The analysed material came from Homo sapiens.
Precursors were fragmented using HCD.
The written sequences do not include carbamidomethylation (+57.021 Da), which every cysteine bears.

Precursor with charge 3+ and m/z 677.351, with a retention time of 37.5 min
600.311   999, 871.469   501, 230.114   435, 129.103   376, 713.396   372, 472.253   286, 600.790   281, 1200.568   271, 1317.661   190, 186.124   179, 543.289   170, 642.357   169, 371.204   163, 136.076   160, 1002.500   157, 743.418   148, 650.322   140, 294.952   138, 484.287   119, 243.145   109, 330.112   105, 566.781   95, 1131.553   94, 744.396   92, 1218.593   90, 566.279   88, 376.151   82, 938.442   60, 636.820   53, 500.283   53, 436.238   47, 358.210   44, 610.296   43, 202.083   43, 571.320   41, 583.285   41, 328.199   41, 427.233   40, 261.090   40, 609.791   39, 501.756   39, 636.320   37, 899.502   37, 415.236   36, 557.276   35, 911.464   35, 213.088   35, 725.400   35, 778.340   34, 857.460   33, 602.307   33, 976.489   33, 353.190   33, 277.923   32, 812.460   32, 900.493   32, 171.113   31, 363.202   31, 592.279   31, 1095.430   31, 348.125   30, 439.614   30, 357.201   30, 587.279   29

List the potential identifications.
TRIEAATQMESVLGAGGKPN
Probability: 99%

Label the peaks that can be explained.
600.311 y7; 871.469 b8; 230.114 y2; 713.396 y8; 472.253 y5; 600.790 b11-H2O^2; 1200.568 b11-H2O; 1317.661 b12; 186.124 b3^2; 543.289 y6; 642.357 b6; 1002.500 b9; 743.418 b7; 650.322 b12-H2O^2; 243.145 int. GGK; 330.112 int. MES-H2O; 566.781 b10^2 isotope; 1131.553 b10; 1218.593 b11; 566.279 b10^2; 500.283 b4; 436.238 b8^2; 358.210 y3; 610.296 b11^2 isotope; 571.320 b5; 583.285 y7-NH3; 427.233 b8-H2O^2; 261.090 int. ME; 609.791 b11^2; 501.756 b9^2; 899.502 y10; 415.236 y4; 557.276 b10-H2O^2; 213.088 y2-NH3; 725.400 b7-H2O; 812.460 y9; 171.113 int. LG; 363.202 b7-H2O^2; 348.125 int. MES; 357.201 y8^2

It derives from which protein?
Chromosome transmission fidelity protein 18 homolog (CHTF18, Q8WVB6), residues 411 to 430.

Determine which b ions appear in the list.
b3, b4, b5, b6, b7, b8, b9, b10, b11 and b12.